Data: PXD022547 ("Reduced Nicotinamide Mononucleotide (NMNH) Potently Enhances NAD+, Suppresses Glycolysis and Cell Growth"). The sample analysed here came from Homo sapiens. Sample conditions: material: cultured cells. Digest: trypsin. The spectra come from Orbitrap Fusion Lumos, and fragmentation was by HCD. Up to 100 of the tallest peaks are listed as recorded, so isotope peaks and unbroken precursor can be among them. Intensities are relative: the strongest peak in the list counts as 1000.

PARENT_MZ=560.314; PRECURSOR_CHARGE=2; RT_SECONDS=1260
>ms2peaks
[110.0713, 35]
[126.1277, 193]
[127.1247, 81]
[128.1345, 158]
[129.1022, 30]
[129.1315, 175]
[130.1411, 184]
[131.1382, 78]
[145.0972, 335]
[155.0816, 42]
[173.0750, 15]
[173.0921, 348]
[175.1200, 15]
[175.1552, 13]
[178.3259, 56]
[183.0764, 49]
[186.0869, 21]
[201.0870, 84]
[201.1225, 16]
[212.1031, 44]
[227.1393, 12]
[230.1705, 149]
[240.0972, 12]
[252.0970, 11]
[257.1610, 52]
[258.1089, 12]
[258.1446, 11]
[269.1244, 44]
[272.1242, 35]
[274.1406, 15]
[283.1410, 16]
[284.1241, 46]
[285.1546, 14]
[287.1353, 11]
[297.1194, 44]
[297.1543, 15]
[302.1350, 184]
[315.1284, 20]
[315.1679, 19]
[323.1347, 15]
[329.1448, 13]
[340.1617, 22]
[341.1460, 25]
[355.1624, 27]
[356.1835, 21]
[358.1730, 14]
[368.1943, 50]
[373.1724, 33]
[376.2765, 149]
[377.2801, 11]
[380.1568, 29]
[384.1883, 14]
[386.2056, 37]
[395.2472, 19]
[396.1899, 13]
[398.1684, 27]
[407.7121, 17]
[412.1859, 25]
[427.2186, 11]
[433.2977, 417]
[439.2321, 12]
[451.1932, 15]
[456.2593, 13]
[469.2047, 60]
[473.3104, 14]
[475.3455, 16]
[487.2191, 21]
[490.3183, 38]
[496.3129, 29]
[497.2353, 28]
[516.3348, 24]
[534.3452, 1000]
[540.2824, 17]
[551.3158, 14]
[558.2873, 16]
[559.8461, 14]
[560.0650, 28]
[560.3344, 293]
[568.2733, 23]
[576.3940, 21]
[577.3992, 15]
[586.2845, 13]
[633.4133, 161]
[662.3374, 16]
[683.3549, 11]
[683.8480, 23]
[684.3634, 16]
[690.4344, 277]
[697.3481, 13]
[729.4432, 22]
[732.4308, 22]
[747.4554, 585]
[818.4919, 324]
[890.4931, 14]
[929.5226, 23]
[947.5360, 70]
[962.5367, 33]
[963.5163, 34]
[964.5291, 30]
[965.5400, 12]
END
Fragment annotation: y1 +K[TMT6plex] at 376.2765 | y2 +G at 433.2977 | y3 +T at 534.3452 | y4 +V at 633.4133 | y5 +G at 690.4344 | y6 +G at 747.4554 | y7 +A at 818.4919 | y8 +E at 947.5360 | b2 +TA at 173.0921 | b3 +E at 302.1350 | b4 +A at 373.1724 | b6 +GG at 487.2191 | b7 +V at 586.2845 | y3-H2O at 516.3348 | y6-H2O at 729.4432 | y8-H2O at 929.5226 | b2-H2O at 155.0816 | b3-H2O at 284.1241 | b4-H2O at 355.1624 | b5-H2O at 412.1859 | b6-H2O at 469.2047 | b7-H2O at 568.2733 | a2 at 145.0972 | a3 at 274.1406 | a7 at 558.2873 | int(AE-H2O) at 183.0764 | int(AGG) at 186.0869 | int(AE) at 201.0870 | int(VT) at 201.1225 | int(EAG-H2O) at 240.0972 | int(EAG) at 258.1089 | int(GVT) at 258.1446 | int(AEA) at 272.1242 | int(AGGV) at 285.1546 | int(EAGG) at 315.1284 | int(GGVT) at 315.1679 | int(AEAG) at 329.1448 | intact tag at 230.1705 | tag reporter at 126.1277 | tag reporter at 127.1247 | tag reporter at 128.1345 | tag reporter at 129.1315 | tag reporter at 130.1411 | tag reporter at 131.1382 | y1 isotope at 377.2801
Best match: TAEAGGVTGK[TMT6plex] (prob. 99%)
Mods: a TMT 6/10/11-plex tag on K10; Chemical formula: C44[13C]4H83N12[15N]O17; Bonds covered: 8 of 9; Source protein: Poly [ADP-ribose] polymerase 1 (PARP1, P09874); Protein's organism: Homo sapiens; Neutral mass: 1118.613 Da; Stretches of unproven order: T1-A2